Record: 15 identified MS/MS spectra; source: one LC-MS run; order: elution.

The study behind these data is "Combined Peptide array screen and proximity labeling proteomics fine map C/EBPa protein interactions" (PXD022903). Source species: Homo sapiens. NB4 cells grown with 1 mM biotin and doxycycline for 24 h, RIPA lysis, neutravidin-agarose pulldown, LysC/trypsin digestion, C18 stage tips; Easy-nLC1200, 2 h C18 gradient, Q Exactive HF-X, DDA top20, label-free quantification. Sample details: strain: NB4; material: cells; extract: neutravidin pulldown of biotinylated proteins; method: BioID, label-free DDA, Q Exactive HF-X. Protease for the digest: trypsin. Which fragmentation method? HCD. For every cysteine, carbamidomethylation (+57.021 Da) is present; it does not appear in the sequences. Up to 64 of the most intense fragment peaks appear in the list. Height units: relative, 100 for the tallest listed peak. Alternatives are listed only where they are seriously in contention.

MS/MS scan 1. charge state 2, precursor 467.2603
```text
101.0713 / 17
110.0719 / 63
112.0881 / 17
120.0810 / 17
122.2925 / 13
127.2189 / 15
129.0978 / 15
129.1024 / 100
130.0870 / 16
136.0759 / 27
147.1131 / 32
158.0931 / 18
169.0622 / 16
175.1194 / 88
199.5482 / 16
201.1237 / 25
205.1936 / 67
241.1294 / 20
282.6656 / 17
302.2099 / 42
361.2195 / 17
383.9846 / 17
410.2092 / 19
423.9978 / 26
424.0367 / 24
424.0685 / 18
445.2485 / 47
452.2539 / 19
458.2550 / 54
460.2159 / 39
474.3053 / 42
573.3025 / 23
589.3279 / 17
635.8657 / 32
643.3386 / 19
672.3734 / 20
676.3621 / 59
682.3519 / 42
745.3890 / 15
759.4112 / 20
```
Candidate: TRSDIVSR
Estimated probability: 0.99
Mods: none; Elemental formula: C37H68N14O14
Fragment ions: y1 175.1194, y3 361.2195, y4 474.3053, y5 589.3279, y6 676.3621, b4 460.2159, b5 573.3025, b6 672.3734, b7 759.4112, y1-NH3 158.0931, b2-NH3 241.1294, prec-H2O^2+ 458.2550, imm(R-NH3) 112.0881

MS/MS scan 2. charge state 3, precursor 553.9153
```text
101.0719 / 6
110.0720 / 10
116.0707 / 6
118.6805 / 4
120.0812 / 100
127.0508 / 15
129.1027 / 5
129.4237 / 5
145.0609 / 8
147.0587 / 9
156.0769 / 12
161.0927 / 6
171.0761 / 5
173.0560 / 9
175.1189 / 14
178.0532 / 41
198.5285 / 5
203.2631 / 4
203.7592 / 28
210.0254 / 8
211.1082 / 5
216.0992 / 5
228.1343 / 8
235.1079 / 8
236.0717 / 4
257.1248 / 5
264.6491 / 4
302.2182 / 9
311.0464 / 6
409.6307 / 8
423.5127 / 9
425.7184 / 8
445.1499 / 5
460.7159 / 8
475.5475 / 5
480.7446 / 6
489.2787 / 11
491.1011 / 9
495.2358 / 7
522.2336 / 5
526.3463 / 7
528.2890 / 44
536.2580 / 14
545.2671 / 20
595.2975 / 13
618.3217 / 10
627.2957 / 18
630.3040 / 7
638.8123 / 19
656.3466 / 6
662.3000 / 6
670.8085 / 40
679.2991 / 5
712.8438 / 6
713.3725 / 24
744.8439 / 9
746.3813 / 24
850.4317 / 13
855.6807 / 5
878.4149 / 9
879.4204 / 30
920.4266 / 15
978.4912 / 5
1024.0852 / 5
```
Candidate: GDFSM(ox)QQHGQPQQR
Estimated probability: 0.99
Mods: oxidation on M5; Elemental formula: C67H102N24O24S
Fragment ions: y1 175.1189, y4 528.2890, y4^2+ 264.6491, y5 656.3466, y6 713.3725, y7 850.4317, y7^2+ 425.7184, y8 978.4912, y10^2+ 627.2957, y11^2+ 670.8085, b2 173.0560, y9-NH3^2+ 545.2671, y10-CH4SO^2+ 595.2975, y11-CH4SO^2+ 638.8123, y11-NH3^2+ 662.3000, a2 145.0609, int. FS 235.1079, int. QQ 257.1248, imm(Q) 101.0719, imm(H) 110.0720, imm(F) 120.0812

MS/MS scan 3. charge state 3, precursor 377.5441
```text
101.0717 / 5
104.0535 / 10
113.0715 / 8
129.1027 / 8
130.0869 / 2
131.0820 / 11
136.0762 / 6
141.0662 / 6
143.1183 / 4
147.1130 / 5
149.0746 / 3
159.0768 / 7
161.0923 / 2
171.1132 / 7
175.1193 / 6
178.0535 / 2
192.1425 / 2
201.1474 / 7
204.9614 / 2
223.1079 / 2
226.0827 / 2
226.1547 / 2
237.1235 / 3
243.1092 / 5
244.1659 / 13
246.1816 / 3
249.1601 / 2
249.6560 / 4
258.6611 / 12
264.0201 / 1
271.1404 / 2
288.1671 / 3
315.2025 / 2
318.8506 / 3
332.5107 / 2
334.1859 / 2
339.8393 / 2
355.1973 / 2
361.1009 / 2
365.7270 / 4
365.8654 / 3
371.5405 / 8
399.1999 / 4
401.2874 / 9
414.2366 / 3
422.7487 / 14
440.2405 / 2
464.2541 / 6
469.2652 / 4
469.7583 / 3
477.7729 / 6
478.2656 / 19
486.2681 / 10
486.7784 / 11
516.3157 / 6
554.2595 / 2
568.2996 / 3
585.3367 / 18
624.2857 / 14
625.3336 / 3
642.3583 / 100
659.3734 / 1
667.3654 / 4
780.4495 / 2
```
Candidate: NAGTSALEVLR
Estimated probability: 0.90
Mods: none; Elemental formula: C47H83N15O17
Fragment ions: y1 175.1193, y4 516.3157, y4^2+ 258.6611, y5^2+ 315.2025, b3 243.1092, y4-H2O^2+ 249.6560, b3-NH3 226.0827, prec-H2O^3+ 371.5405

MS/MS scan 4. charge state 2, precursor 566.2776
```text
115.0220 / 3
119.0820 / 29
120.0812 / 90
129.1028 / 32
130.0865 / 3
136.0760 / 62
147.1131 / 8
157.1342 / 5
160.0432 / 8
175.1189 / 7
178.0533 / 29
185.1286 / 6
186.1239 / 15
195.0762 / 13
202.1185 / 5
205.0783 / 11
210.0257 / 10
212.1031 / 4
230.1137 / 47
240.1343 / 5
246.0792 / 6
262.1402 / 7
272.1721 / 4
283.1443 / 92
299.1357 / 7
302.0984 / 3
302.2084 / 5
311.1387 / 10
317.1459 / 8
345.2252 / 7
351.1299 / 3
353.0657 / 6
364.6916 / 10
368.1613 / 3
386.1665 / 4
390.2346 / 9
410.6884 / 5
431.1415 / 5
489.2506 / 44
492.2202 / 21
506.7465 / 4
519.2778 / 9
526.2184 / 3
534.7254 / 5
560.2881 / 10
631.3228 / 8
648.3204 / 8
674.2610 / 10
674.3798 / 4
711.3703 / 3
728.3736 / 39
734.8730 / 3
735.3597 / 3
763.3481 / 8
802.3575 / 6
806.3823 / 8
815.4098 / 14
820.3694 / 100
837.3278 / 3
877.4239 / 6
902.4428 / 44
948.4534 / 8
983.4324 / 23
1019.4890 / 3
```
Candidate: TQSSPAAPGGMK
Estimated probability: 0.99
Mods: none; Elemental formula: C46H78N14O17S
Fragment ions: y1 147.1131, y5 489.2506, y6 560.2881, y7 631.3228, y8 728.3736, y8^2+ 364.6916, y9 815.4098, y10 902.4428, b2 230.1137, b3 317.1459, y1-H2O 129.1028, y1-NH3 130.0865, y11-H2O^2+ 506.7465, b2-H2O 212.1031, b3-H2O 299.1357, b4-H2O 386.1665, a2 202.1185, int. PAA 240.1343

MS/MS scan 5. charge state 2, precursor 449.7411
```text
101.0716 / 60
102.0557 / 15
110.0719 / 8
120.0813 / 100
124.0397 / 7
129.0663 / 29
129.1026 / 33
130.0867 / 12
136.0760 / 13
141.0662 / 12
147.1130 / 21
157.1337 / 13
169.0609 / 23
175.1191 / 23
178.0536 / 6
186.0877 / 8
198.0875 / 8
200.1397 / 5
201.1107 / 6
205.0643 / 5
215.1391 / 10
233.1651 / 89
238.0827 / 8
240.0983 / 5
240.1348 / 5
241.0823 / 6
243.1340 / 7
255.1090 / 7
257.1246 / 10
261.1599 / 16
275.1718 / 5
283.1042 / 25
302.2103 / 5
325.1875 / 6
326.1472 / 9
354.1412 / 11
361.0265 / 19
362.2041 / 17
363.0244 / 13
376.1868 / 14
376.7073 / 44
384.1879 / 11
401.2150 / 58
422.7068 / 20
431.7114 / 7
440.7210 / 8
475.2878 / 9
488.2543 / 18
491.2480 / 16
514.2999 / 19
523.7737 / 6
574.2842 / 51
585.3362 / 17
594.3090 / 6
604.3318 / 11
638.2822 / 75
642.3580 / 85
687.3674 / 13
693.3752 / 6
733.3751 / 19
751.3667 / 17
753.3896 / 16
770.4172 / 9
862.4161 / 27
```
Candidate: GAQGALPER
Estimated probability: 0.99
Mods: none; Elemental formula: C37H63N13O13
Fragment ions: y1 175.1191, y3 401.2150, y4 514.2999, y5 585.3362, y6 642.3580, y7 770.4172, b2 129.0663, b3 257.1246, y3-NH3 384.1879, y7-NH3 753.3896, y7-H2O^2+ 376.7073, b3-NH3 240.0983, a2 101.0716, imm(E) 102.0557
Further peaks fit a co-eluting peptide: EGGGAIEEEAKEK [z=3] - y1 147.1130, y4 475.2878, y5 604.3318, y6 733.3751, y7 862.4161

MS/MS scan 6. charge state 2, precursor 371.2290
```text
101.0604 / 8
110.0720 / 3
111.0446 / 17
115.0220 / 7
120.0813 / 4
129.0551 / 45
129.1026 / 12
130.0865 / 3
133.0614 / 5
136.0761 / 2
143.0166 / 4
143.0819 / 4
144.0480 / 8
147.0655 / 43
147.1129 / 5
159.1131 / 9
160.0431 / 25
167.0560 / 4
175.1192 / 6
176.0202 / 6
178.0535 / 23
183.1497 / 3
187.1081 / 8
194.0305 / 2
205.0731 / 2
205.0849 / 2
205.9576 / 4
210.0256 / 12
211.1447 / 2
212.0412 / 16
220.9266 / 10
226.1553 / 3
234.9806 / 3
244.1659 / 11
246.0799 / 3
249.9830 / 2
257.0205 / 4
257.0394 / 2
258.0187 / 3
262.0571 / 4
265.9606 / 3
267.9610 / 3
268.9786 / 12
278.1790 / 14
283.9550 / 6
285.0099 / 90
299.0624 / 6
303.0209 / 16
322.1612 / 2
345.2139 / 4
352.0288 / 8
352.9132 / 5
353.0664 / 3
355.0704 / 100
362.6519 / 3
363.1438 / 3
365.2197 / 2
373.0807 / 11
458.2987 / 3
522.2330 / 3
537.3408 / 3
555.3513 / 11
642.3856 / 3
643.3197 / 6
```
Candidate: VSPLTPK
Estimated probability: 0.90
Mods: none; Elemental formula: C34H60N8O10
Fragment ions: y1 147.1129, y2 244.1659, y3 345.2139, y4 458.2987, y5 555.3513, y5^2+ 278.1790, y6 642.3856, b2 187.1081, y1-H2O 129.1026, y1-NH3 130.0865, y2-H2O 226.1553, y5-H2O 537.3408, a2 159.1131

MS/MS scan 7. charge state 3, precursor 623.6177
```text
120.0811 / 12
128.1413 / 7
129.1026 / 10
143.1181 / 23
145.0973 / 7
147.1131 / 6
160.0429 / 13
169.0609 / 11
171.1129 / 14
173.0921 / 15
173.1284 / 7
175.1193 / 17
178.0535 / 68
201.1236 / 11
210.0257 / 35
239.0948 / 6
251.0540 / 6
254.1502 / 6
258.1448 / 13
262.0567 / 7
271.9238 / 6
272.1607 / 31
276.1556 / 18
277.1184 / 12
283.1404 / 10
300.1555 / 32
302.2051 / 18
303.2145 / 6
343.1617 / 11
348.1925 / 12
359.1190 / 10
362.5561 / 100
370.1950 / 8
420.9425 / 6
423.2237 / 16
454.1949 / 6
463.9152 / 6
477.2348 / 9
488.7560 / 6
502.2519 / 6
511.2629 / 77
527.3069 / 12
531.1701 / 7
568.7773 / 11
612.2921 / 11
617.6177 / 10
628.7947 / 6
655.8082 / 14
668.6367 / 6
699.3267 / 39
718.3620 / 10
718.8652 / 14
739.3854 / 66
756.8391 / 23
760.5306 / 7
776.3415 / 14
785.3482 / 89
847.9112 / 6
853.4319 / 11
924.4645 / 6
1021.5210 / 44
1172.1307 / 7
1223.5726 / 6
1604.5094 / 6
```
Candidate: (ac)-SGLGDSSSDPANPDSHKR
Estimated probability: 0.99
Mods: acetylation on the N-terminus; Elemental formula: C74H117N25O32
Fragment ions: y1 175.1193, y2 303.2145, y4 527.3069, y6 739.3854, y6^2+ 370.1950, y7 853.4319, y8 924.4645, y9 1021.5210, y9^2+ 511.2629, y10^2+ 568.7773, y11 1223.5726, y11^2+ 612.2921, y12^2+ 655.8082, y13^2+ 699.3267, y14^2+ 756.8391, y15^2+ 785.3482, b3 300.1555, y15-H2O^2+ 776.3415, b2-H2O 169.0609, b5-H2O 454.1949, a3 272.1607, prec-H2O^3+ 617.6177, int. GL-CO 143.1181, int. GL 171.1129, int. PAN 283.1404, int. GLGD 343.1617

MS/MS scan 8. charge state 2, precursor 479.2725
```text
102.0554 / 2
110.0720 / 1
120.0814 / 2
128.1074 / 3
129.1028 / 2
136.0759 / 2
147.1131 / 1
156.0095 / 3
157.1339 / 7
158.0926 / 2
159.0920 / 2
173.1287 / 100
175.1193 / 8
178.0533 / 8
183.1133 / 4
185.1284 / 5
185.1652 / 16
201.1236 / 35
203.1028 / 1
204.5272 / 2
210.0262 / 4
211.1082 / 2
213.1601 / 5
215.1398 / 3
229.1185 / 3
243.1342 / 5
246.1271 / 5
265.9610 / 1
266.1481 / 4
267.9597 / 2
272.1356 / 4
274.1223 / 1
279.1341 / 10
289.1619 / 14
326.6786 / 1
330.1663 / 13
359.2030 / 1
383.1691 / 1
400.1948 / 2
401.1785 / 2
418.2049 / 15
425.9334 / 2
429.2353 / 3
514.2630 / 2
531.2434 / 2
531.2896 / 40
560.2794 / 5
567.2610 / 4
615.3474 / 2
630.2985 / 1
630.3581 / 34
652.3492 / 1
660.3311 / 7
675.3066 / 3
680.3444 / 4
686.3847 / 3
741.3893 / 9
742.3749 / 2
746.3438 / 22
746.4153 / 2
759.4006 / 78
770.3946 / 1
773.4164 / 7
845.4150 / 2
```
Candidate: ALLETASPR
Estimated probability: 0.99
Mods: none; Elemental formula: C41H72N12O14
Fragment ions: y1 175.1193, y3 359.2030, y5 531.2896, y5^2+ 266.1481, y6 660.3311, y7 773.4164, b2 185.1284, y1-NH3 158.0926, y5-NH3 514.2630, a2 157.1339, imm(E) 102.0554
Further peaks fit a co-eluting peptide: SIEVIENR [z=2] - b2 201.1236, y2 289.1619, b3 330.1663, y3 418.2049, b4 429.2353, y5 630.3581, y6 759.4006

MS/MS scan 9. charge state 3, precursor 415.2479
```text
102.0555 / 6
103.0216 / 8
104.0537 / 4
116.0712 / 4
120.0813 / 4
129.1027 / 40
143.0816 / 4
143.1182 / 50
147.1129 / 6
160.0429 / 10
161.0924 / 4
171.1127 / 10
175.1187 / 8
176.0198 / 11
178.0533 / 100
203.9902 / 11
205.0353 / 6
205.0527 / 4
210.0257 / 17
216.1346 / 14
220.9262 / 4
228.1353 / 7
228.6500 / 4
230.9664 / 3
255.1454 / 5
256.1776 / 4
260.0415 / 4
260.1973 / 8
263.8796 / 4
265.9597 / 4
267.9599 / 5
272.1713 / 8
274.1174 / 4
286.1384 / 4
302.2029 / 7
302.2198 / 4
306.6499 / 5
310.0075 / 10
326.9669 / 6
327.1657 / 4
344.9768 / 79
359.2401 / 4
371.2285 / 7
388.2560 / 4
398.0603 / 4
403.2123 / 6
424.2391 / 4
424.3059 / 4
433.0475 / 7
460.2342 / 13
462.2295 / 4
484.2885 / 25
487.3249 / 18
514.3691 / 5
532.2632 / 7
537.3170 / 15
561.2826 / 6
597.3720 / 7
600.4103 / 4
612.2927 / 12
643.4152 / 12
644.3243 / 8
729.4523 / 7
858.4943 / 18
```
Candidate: GLSKEEIVQLK
Estimated probability: 0.99
Mods: none; Elemental formula: C55H98N14O18
Fragment ions: y1 147.1129, y2 260.1973, y3 388.2560, y4 487.3249, y5 600.4103, y6 729.4523, y7 858.4943, y9^2+ 537.3170, b2 171.1127, b6 644.3243, y1-H2O 129.1027, y3-NH3 371.2285, a2 143.1182, imm(E) 102.0555
Further peaks fit a co-eluting peptide: VRVELSTGMPR [z=3] - y1 175.1187, b2 256.1776, y2 272.1713, y3 403.2123, y4 460.2342, b4 484.2885, y5 561.2826, b5 597.3720

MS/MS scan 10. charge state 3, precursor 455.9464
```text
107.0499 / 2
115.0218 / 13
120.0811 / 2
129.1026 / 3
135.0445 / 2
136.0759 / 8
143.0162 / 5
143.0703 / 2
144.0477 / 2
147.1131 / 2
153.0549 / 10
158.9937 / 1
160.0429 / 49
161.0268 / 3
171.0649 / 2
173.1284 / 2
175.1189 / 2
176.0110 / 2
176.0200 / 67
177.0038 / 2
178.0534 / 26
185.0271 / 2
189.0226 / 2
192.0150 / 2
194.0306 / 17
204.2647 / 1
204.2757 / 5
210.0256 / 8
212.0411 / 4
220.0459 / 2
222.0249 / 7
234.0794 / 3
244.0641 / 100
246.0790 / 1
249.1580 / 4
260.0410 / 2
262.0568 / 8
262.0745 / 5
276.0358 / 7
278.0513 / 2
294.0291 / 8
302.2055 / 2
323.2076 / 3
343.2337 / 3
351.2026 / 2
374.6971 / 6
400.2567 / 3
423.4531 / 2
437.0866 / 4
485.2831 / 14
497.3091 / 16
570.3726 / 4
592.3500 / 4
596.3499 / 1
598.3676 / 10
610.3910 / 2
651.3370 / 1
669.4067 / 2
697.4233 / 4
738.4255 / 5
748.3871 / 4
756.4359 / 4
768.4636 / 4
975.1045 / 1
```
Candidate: RTGLGLASLPGPVK
Estimated probability: 0.90
Mods: none; Elemental formula: C61H108N18O17
Fragment ions: y1 147.1131, y3 343.2337, y4 400.2567, y5 497.3091, y5^2+ 249.1580, y6 610.3910, y7 697.4233, y8 768.4636, b5 485.2831, b6 598.3676, b7 669.4067, b8 756.4359, y1-H2O 129.1026, b8-H2O 738.4255, a6 570.3726

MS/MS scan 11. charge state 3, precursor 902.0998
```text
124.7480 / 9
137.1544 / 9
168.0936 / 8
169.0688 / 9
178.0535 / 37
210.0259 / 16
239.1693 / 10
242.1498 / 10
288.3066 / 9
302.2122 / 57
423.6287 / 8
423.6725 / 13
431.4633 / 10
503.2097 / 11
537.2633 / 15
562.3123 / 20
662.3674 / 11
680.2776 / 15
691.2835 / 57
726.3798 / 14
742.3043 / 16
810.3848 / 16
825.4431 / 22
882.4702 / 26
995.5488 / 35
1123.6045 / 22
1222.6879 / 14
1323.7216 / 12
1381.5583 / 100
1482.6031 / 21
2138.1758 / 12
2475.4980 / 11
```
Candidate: KASNPVEVGIQVTPEDDDCLSTSSR
Estimated probability: 0.90
Mods: only the fixed ones; Elemental formula: C110H182N32O45S
Fragment ions: y5 537.2633, y7 810.3848, y12 1381.5583, y12^2+ 691.2835, y13 1482.6031, b7 726.3798, b8 825.4431, b9 882.4702, b10 995.5488, b11 1123.6045, b11^2+ 562.3123, b12 1222.6879, b13 1323.7216, b13^2+ 662.3674, int. IQ 242.1498

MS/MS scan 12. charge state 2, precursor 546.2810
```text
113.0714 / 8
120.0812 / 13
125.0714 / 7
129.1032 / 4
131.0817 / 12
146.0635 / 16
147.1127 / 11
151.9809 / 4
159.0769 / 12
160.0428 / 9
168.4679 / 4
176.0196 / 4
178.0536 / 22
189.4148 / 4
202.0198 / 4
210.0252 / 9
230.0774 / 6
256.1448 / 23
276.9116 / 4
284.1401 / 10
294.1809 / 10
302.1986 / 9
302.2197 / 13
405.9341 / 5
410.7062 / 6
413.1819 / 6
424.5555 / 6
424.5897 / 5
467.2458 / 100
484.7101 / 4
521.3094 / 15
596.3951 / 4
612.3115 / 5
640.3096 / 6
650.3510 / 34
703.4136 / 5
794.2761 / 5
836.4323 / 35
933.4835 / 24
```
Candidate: GTPWEGGLFK
Estimated probability: 0.99
Mods: none; Elemental formula: C52H74N12O14
Fragment ions: y1 147.1127, y2 294.1809, y5 521.3094, y6 650.3510, y7 836.4323, y8 933.4835, y8^2+ 467.2458, b2 159.0769, y1-H2O 129.1032, a2 131.0817, int. PW-CO 256.1448, int. PW 284.1401, int. PWE 413.1819, int. PWEGGL 640.3096, imm(F) 120.0812

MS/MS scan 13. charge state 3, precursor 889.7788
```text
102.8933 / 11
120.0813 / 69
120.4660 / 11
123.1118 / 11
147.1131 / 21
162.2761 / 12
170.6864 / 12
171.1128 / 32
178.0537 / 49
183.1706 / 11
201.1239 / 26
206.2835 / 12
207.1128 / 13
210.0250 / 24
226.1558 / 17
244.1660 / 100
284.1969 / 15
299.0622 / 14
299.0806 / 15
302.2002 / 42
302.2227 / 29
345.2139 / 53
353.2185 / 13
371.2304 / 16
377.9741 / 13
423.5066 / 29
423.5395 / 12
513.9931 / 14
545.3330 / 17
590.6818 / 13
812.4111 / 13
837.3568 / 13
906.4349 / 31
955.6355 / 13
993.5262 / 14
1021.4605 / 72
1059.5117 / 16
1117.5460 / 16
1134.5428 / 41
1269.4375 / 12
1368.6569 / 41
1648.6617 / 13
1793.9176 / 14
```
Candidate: VALSPVTENSTSLSFLDSCNSLTPK
Estimated probability: 0.90
Mods: only the fixed ones; Elemental formula: C114H187N29O42S
Fragment ions: y1 147.1131, y2 244.1660, y3 345.2139, y5 545.3330, y8 906.4349, y9 1021.4605, y10 1134.5428, y12 1368.6569, b2 171.1128, b3 284.1969, b4 371.2304, y2-H2O 226.1558, b4-H2O 353.2185, int. LS 201.1239, imm(F) 120.0813

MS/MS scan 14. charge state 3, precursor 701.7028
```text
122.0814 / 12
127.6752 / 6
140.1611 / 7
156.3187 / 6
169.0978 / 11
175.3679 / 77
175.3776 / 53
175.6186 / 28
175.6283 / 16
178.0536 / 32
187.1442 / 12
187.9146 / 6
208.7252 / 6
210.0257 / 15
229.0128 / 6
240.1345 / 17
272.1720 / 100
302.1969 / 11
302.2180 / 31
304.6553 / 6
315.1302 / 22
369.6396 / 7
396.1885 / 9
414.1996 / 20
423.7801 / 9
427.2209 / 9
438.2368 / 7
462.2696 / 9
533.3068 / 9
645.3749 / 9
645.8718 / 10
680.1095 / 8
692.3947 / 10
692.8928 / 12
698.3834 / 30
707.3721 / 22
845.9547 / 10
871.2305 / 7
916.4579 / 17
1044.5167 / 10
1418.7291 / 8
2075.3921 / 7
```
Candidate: QDAVPPVPAALQSMPTLDPR
Estimated probability: 0.90
Mods: none; Elemental formula: C92H151N25O29S
Fragment ions: y2 272.1720, y6 698.3834, y8 916.4579, y9 1044.5167, b3 315.1302, b4 414.1996, b7 707.3721, b4-H2O 396.1885, int. PAA 240.1345, int. PTLD 427.2209, int. PPVPA 462.2696, int. PPVPAA 533.3068

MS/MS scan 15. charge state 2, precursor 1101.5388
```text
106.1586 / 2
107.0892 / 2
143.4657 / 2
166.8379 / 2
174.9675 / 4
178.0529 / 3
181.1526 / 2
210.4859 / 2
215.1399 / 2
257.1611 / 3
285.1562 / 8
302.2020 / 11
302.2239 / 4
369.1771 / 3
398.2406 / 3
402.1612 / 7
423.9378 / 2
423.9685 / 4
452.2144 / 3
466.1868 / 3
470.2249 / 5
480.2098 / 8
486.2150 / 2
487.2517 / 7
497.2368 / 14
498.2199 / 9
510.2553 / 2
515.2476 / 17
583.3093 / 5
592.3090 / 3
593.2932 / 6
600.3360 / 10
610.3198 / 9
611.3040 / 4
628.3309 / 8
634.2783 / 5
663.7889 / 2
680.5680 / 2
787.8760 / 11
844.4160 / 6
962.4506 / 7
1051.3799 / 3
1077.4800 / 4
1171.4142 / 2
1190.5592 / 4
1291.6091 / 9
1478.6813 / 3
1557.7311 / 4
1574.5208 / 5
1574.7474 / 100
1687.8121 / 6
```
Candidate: TENGLIPWTLDNTISEENR
Estimated probability: 0.90
Mods: none; Elemental formula: C94H148N26O35
Fragment ions: y5 634.2783, y8 962.4506, y9 1077.4800, y10 1190.5592, y11 1291.6091, y13 1574.7474, y13^2+ 787.8760, y14 1687.8121, y14^2+ 844.4160, b4 402.1612, b5 515.2476, b6 628.3309, y13-NH3 1557.7311, b5-H2O 497.2368, b5-NH3 498.2199, b6-H2O 610.3198, b6-NH3 611.3040, a5 487.2517, a6 600.3360, int. TL 215.1399, int. NGL 285.1562, int. NGLI 398.2406